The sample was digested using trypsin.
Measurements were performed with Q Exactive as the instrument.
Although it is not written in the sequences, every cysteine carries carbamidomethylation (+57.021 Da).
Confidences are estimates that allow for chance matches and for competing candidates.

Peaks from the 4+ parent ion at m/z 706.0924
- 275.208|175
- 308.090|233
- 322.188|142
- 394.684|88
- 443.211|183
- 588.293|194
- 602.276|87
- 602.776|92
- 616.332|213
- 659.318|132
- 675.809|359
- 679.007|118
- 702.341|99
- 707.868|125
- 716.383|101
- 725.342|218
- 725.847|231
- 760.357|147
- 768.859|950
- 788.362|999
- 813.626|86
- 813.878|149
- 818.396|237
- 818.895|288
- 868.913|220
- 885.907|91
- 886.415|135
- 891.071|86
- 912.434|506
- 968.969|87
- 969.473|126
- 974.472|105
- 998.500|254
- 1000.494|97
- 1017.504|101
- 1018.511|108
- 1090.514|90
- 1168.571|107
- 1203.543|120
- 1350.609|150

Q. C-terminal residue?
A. Arginine, i.e. R.

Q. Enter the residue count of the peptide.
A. Peptide length = 23 residues.

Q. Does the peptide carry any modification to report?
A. No, none.

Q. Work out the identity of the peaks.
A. 322.188 -> y2 +FR, 588.293 -> y4 +HE, 716.383 -> y5 +K, 974.472 -> y7 +EE, 1203.543 -> y9 +ND, 602.276 -> y9(2+), 1350.609 -> y10 +F, 675.809 -> y10(2+), 725.342 -> y11(2+) +V, 768.859 -> y12(2+) +S, 818.396 -> y13(2+) +V, 868.913 -> y14(2+) +T, 912.434 -> y15(2+) +S, 968.969 -> y16(2+) +L, 1017.504 -> y17(2+) +P, 659.318 -> b5, 788.362 -> b6 +E, 394.684 -> b6(2+), 443.211 -> b7(2+) +P, 998.500 -> b8 +L, 1168.571 -> b10-18, 602.776 -> y9(2+) iso1, 725.847 -> y11(2+) iso1, 818.895 -> y13(2+) iso1, 969.473 -> y16(2+) iso1

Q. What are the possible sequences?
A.
#1 KLCEQEPLSTVSVFNDEEKHEFR (very strong)

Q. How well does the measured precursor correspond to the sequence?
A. Calc. m/z 706.0920, error +0.6 ppm.